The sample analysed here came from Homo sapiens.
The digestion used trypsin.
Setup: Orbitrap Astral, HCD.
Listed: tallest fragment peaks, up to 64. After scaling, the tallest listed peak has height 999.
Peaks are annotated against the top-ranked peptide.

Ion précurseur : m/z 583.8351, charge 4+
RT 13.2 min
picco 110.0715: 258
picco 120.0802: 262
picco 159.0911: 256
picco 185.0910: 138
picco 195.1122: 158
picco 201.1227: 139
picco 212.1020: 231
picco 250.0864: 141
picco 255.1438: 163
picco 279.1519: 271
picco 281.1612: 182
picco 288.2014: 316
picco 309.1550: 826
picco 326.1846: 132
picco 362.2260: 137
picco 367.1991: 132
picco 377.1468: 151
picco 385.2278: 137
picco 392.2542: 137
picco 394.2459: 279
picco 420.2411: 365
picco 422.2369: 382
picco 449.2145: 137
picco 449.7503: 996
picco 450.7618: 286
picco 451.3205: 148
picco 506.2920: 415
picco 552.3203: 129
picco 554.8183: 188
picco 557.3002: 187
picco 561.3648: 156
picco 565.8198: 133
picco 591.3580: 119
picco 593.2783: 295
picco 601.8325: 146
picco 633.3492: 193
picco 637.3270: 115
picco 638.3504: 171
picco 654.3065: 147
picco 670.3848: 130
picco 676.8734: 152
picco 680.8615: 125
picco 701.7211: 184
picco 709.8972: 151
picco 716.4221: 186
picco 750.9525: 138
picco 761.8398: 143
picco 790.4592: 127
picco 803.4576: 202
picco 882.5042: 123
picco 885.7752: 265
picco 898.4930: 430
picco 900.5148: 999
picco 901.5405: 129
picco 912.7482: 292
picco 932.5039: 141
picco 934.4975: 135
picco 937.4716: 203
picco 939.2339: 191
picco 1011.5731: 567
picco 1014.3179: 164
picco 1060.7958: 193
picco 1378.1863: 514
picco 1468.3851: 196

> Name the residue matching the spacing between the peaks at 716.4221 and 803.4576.
The spacing comes out at 87.0355. That corresponds to serine (S), residue mass 87.0320.

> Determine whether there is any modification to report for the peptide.
Yes. Modification entry: a TMTpro tag on the N-terminus and deamidation on N1.

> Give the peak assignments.
y2 at 288.2014 | y6 at 716.4221 | y7 at 803.4576 | y8 at 900.5148 | y8++ at 450.7618 | b1 at 420.2411 | b2 at 557.3002 | b2++ at 279.1519 | b3 at 670.3848 | b4++ at 385.2278 | b5 at 898.4930 | b5++ at 449.7503 | b6 at 1011.5731 | b6++ at 506.2920 | b7++ at 554.8183 | y8-H2O at 882.5042 | internal-PS at 185.0910 | internal-PP at 195.1122 | internal-SL at 201.1227 | internal-PN at 212.1020 | internal-PPN at 309.1550 | internal-IPPN at 422.2369 | H immonium at 110.0715

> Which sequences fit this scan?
{"[+304.2071]-N[+0.9840]HLVEIPPNLPSSLVELR": "99%"}

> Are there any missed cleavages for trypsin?
No site was missed.

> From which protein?
Biglycan (BGN, P21810), residues 148 to 165.

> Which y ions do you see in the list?
y2, y6, y7 and y8.

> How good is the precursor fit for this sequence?
The calculated m/z is 583.8353, so the error is -0.4 ppm.